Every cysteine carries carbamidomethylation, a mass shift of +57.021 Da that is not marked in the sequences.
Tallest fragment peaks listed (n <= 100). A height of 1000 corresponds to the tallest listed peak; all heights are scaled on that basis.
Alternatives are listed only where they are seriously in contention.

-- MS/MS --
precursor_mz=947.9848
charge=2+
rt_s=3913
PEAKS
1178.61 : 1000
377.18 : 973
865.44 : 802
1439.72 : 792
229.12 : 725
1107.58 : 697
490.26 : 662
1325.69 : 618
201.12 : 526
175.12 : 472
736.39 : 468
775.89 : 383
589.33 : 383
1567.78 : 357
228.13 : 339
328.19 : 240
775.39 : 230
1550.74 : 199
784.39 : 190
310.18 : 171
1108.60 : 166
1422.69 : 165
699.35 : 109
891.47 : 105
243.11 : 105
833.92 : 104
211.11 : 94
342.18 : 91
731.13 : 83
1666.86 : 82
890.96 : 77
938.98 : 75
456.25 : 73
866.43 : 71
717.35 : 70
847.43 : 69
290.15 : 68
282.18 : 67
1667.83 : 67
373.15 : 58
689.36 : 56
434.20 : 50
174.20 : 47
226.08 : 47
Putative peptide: EVVQNFAK(gg)EFVISDR
Confidence in the match: near certain
Close rivals: nothing close
Modified residues: a diglycine remnant of ubiquitin on K8
Explained intensity: 93%
Bond coverage: 13 of 14
Source protein: Coactosin-like protein (Cotl1, Q9CQI6)
Residues: 103-117
Protein's organism: Mus musculus
Fragment assignments:
175.12	y1
201.12	a2
211.11	b2-H2O
228.13	int. VQ
229.12	b2
243.11	int. QN
290.15	y2
310.18	b3-H2O
328.19	b3
342.18	int. VQN
377.18	y3
456.25	b4
490.26	y4
589.33	y5
689.36	a6
699.35	b6-H2O
717.35	b6
736.39	y6
775.39	y12-H2O++
775.89	y12-NH3++
784.39	y12++
833.92	y13++
847.43	y7-H2O
865.44	y7
938.98	prec-H2O++
1107.58	y8
1178.61	y9
1325.69	y10
1422.69	y11-NH3
1439.72	y11
1550.74	y12-NH3
1567.78	y12
1666.86	y13

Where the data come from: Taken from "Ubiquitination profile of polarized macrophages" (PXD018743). The sample originates from Mus musculus. Proteins were subjected to digestion with trypsin. Acquisition details: instrument Q Exactive, fragmentation HCD.